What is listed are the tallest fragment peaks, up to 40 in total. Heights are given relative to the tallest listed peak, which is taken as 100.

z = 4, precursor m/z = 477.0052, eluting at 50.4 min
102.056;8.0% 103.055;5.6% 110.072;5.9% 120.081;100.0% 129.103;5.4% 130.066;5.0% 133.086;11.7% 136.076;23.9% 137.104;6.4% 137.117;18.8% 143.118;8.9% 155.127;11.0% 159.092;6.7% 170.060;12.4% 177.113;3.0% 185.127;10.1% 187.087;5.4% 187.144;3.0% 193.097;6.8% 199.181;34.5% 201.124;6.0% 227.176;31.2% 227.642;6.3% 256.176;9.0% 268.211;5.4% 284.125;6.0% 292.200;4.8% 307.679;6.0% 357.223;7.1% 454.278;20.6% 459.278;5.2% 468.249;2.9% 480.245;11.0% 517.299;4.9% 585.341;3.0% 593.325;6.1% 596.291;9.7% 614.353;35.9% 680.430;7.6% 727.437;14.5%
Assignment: K[+8.0142]DEK[+8.0142]TDTLEDLFPTTK[+8.0142]
Probability correct: 85%
Mods: a heavy SILAC label on K1, a heavy SILAC label on K4 and a heavy SILAC label on K16
Elemental formula: C64[13C]18H133N13[15N]6O31
Calculated mass: 1903.9841 Da
Precursor error: +4.0 ppm
Matched intensity: 39%
Cleavages seen: 6 of 15
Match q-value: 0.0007
Order not fixed by the main ion series: K1-K4, T5-D10, L11-F12
Fragment annotation:
120.081  imm(F)
454.278  y4
137.117  y1-H2O
155.127  y1
596.291  b10++
256.176  y2
102.056  imm(E)
357.223  y3
227.642  y4++
517.299  b4

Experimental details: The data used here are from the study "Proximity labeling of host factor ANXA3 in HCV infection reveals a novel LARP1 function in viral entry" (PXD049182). SILAC-labeled Huh7.5 cells, biotin labeling, streptavidin pull-down of mixed light/heavy lysates, SDS-PAGE and in-gel trypsin digestion; nanoAcquity C18 60 min gradient, Q Exactive DDA top15 HCD. Conditions of this sample: organism: Homo sapiens; hepatitis C virus; strain: Huh7.5; material: cell lysate streptavidin pull-down; extract: biotinylated proteins, streptavidin enrichment, in-gel trypsin digest. Enzyme: trypsin. How were the spectra acquired? On Q Exactive, using HCD.